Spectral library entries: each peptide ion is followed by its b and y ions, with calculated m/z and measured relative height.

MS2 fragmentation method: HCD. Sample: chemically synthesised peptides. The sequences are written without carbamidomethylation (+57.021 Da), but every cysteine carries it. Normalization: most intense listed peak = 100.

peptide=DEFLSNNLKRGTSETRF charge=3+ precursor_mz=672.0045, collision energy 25
245.08 36 b_2
392.15 27 b_3
711.88 18 y_12²⁺
755.39 100 y_13²⁺
811.93 55 y_14²⁺
885.47 45 y_15²⁺

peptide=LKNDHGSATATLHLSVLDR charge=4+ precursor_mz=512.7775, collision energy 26
175.12 17 y_1
304.66 17 b_5²⁺
333.17 8 b_6²⁺
412.21 8 b_8²⁺
420.24 25 y_7²⁺
449.57 50 b_13³⁺
487.26 17 b_14³⁺
526.62 17 y_15³⁺
548.77 17 b_11²⁺
562.82 17 y_10²⁺
589.33 58 y_5
602.97 100 y_17³⁺
605.31 25 b_12²⁺
608.32 17 b_5
613.35 17 y_11²⁺
645.67 75 y_18³⁺
648.87 17 y_12²⁺
673.84 17 b_13²⁺
692.38 17 y_13²⁺
702.41 42 y_6
720.89 25 y_14²⁺

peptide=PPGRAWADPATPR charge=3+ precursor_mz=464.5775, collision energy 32
175.12 10 y_1
271.16 11 y_5²⁺
272.17 5 y_2
373.22 5 y_3
426.21 13 b_8²⁺
444.26 7 y_4
541.31 89 y_5
599.31 6 y_11²⁺
647.84 100 y_12²⁺
656.34 3 y_6
665.35 2 b_6
727.37 2 y_7
736.39 2 b_7
851.42 4 b_8
913.45 2 y_8
984.49 2 y_9

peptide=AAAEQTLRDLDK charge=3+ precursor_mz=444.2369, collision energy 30
143.08 35 b_2
147.11 19 y_1
214.12 4 b_3
262.14 13 y_2
375.22 15 y_3
380.22 1 y_6²⁺
430.75 3 y_7²⁺
490.25 5 y_4
494.77 21 y_8²⁺
559.30 31 y_9²⁺
594.81 100 y_10²⁺
630.33 40 y_11²⁺
646.35 5 y_5
759.44 5 y_6
860.48 14 y_7
988.54 8 y_8
1117.58 2 y_9

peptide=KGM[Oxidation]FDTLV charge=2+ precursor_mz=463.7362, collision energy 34
118.09 100 y_1
186.12 4 b_2
231.17 14 y_2
298.13 4 b_5²⁺
333.16 9 b_3
348.65 13 b_6²⁺
480.23 16 b_4
595.25 30 b_5
696.30 75 b_6
809.39 24 b_7

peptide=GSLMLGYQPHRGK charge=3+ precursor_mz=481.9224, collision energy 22
145.06 4 b_2
258.14 11 b_3
297.68 2 y_5²⁺
389.19 8 b_4
443.24 4 y_7²⁺
471.75 77 y_8²⁺
502.27 5 b_5
528.29 98 y_9²⁺
593.81 100 y_10²⁺
650.35 30 y_11²⁺
693.87 7 y_12²⁺
722.41 1 y_6